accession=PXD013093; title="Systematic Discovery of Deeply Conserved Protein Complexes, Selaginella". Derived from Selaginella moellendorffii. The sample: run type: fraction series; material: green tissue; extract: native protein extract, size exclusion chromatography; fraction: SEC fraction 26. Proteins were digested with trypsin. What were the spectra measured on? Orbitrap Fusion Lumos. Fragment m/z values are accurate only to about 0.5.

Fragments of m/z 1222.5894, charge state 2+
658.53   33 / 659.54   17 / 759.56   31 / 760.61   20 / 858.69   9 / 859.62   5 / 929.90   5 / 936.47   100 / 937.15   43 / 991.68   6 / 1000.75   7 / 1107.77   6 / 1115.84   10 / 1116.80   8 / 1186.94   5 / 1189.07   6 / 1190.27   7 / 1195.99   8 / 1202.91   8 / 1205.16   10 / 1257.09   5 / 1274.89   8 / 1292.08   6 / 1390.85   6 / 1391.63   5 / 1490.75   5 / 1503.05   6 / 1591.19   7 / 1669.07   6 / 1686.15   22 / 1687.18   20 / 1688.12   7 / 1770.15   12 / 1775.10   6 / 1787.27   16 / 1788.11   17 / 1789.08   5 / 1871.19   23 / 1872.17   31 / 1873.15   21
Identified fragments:
658.53: y6
759.56: y7
858.69: y8
929.90: y9
1000.75: y10
1115.84: y11
1202.91: y12
1503.05: y15
1871.19: y19
1686.15: b18
1787.27: b19
1669.07: b18-NH3
1770.15: b19-NH3
659.54: y6 isotope
760.61: y7 isotope
859.62: y8 isotope
1116.80: y11 isotope
1687.18: b18 isotope
1788.11: b19 isotope
1872.17: y19 isotope
Best match: TLGSSQPPSSNDASDAAVTPAAPFR
Confidence: 0.90
Calculated monoisotopic mass: 2443.1615 Da | Explained intensity: 53% | Bonds covered: 9 of 24 | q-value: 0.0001 | Observed mass: 2443.164 Da